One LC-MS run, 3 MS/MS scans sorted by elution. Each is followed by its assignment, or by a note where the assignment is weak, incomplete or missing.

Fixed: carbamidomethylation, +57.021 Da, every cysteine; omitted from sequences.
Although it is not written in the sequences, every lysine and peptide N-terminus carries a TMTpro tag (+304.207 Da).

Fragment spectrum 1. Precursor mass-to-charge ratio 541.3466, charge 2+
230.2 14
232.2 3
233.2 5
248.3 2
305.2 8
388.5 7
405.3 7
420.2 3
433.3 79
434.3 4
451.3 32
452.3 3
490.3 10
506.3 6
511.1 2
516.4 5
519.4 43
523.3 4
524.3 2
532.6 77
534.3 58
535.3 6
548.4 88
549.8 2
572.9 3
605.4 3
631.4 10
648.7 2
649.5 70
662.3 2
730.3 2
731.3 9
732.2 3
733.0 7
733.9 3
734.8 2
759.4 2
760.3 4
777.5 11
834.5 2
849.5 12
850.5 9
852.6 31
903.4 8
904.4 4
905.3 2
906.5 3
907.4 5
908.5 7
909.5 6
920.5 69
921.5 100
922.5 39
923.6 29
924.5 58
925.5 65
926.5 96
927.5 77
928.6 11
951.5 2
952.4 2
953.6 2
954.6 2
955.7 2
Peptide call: none found

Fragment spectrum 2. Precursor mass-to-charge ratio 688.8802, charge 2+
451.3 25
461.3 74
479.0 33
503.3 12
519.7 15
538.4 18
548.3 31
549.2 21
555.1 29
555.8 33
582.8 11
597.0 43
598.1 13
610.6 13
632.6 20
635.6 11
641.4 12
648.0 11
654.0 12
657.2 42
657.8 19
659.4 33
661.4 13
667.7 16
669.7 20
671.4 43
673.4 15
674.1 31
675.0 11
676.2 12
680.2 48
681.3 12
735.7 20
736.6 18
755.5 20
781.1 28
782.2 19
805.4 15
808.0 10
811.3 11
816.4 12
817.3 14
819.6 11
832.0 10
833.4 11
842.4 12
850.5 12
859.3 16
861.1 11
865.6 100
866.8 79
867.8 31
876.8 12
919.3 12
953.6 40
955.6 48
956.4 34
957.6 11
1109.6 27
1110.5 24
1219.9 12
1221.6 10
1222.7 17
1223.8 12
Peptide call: none found

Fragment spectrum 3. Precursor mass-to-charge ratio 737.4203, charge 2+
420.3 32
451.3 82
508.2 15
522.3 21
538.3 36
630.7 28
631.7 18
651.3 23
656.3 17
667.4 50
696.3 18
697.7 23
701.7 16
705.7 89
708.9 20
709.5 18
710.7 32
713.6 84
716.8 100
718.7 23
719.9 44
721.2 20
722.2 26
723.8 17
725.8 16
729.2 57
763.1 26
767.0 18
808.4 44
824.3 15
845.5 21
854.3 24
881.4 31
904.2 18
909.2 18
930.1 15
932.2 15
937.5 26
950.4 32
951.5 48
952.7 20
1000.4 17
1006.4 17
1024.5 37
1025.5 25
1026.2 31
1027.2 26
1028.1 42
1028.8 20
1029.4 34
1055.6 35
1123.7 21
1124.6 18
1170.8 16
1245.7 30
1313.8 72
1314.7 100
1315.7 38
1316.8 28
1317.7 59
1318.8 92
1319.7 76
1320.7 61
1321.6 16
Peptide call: no confident match

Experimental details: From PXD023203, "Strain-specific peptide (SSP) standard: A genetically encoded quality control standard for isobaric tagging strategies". This one is from Mus musculus. A TMTpro 16-plex reference sample built from liver proteomes of eight genetically divergent mouse strains serves as a standard to measure reporter-ion interference, using peptides carrying strain-specific missense variants. The same mixed standard was injected in triplicate with three acquisition methods (high-resolution MS2, SPS-MS3, real-time-search MS3), each with and without FAIMS ion mobility. The sample: material: liver; mixed channels: liver from 8 mouse strains (129S1/SvImJ, A/J, C57BL/6J, CAST/EiJ, NOD/ShiLtJ, NZO/HlLtJ, PWK/PhJ, WSB/EiJ). Digested with trypsin. The mass spectrometer used was Orbitrap Eclipse, with CID as the fragmentation method. Low-resolution MS/MS; allow 0.5 m/z on fragment masses.